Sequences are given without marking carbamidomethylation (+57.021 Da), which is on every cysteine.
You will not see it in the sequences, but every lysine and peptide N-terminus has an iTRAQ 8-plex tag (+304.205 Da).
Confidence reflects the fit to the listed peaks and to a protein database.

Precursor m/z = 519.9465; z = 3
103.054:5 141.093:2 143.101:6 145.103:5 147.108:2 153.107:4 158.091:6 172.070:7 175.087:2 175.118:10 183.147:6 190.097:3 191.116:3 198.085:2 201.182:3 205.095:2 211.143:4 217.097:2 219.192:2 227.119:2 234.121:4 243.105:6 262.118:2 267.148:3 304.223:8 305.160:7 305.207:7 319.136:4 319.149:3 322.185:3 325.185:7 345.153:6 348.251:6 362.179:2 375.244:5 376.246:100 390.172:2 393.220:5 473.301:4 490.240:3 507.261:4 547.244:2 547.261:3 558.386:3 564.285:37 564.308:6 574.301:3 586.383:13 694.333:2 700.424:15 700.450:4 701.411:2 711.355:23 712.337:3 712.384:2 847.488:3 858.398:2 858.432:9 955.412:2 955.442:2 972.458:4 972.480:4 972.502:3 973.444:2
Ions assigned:
ion	m/z
y1 +R	175.12
y2 +F	322.19
y3 +A	393.22
y4 +N	507.26
y5 +G	564.29
y6 +F	711.36
y7 +F	858.43
y8 +N	972.46
b1 +A	376.25
b2 +P	473.30
b3 +L	586.38
b4 +N	700.42
b5 +F	847.49
y1-NH3	158.09
y2-NH3	305.16
y4-NH3	490.24
y5-NH3	547.26
y6-NH3	694.33
y8-NH3	955.44
a1	348.25
a3	558.39
int(GN)	172.07
int(PL-CO)	183.15
int(FG)	205.10
int(PL)	211.14
int(NF-CO)	234.12
int(GNA)	243.11
int(NF)	262.12
int(FGN)	319.14
int(PLN)	325.19
int(FGNA)	390.17
intact tag	305.21
Peptide matches: {"APLNFFGNAFR": "99%"}
Mass error: -14.7 ppm | Matched intensity: 75% | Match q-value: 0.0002 | Precursor neutral mass: 1556.818 Da | Order not fixed by the main ion series: none

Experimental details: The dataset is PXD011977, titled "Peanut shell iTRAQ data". Source organism: Arachis hypogaea. Conditions of this sample: run type: fraction series; material: shell; extract: high-pH reversed-phase peptide fraction; itraq channels: mixed treatment conditions. enzyme=trypsin. Data were collected on TripleTOF 5600.